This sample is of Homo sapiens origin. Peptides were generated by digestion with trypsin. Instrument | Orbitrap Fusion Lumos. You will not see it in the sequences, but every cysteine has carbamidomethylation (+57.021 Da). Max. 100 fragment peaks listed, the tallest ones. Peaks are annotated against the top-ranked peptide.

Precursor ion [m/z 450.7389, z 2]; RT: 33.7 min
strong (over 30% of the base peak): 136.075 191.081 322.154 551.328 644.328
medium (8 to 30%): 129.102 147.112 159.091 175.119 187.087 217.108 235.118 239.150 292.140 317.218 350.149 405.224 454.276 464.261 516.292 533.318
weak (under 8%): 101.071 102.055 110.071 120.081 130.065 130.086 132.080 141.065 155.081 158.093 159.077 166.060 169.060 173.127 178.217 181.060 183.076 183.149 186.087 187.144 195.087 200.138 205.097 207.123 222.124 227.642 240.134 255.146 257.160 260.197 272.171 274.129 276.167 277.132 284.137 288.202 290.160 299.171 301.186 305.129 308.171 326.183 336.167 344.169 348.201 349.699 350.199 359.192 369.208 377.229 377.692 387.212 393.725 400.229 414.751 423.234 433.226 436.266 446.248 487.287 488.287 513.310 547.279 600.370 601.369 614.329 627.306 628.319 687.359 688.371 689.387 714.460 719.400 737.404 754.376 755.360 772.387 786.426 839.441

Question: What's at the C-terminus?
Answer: Lysine [K].

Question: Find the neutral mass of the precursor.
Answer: Result 899.463 Da; calc: (m/z − 1.00728) × 2.

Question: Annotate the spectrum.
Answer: 147.11 y1; 260.20 y2; 317.22 y3; 454.28 y4; 227.64 y4(2+); 551.33 y5; 276.17 y5(2+); 737.40 y6; 369.21 y6(2+); 350.15 b2; 129.10 y1-H2O; 130.09 y1-NH3; 436.27 y4-H2O; 322.15 a2; 292.14 int PHG; 308.17 int HGL; 405.22 int PHGL; 110.07 imm(H); 136.08 imm(Y); 159.09 imm(W)

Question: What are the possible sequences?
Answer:
1. YWPHGLK, probability 0.99